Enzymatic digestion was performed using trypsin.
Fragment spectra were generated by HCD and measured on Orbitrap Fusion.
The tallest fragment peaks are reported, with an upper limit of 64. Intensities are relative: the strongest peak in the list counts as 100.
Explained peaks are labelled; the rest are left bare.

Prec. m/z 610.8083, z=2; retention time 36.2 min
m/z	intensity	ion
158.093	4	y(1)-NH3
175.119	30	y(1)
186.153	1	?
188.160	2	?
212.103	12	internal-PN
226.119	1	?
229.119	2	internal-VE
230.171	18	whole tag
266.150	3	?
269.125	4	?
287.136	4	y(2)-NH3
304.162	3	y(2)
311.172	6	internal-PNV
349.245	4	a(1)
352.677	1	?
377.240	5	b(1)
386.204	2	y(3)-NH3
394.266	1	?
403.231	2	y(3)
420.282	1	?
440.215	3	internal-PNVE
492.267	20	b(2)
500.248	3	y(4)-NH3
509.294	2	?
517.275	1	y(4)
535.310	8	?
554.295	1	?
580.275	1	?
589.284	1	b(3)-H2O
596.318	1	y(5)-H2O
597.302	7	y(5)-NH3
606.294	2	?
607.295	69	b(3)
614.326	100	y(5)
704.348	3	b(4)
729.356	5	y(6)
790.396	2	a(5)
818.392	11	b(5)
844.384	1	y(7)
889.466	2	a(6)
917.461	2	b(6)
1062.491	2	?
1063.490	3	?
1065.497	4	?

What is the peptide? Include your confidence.
[+229.1629]-FDDPNVER
Assignment confidence: 0.99

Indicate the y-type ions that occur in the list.
y1, y2, y3, y4, y5, y6 and y7.